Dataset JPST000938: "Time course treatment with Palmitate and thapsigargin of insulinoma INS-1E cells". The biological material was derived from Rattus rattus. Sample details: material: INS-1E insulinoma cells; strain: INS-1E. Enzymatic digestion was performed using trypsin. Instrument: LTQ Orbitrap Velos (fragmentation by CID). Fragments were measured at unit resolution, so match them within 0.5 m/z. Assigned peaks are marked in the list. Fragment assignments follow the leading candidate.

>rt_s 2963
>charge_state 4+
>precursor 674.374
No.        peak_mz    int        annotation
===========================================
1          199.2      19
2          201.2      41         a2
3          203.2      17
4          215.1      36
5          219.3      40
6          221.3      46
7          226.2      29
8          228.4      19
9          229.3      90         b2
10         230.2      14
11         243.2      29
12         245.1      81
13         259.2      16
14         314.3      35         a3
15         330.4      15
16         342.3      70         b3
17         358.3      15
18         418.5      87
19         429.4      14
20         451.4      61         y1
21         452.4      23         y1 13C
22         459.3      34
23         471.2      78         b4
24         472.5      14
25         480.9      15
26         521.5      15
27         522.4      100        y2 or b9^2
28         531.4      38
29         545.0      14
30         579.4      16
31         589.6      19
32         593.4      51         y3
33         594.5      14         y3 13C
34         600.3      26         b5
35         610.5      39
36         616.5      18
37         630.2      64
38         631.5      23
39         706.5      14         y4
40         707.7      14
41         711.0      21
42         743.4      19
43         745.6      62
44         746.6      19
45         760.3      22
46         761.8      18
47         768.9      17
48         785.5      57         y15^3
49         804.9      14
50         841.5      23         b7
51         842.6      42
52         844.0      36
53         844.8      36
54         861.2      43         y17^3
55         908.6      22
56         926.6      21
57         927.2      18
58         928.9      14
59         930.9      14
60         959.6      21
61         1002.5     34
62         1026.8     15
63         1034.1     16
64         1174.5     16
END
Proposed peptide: [+42.0106]-ADLEEQLSDEEK[+304.2054]VRIAAK[+304.2054]
Estimated confidence: near certain
Runners-up: -
Modifications: acetylation on the N-terminus, an iTRAQ 8-plex tag on K12 and an iTRAQ 8-plex tag on K18; Monoisotopic mass: 2693.4697 Da; Matched intensity: 36%; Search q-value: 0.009; Precursor neutral mass: 2693.467 Da; Residues the ladder does not order: Q6-L7, S8-R14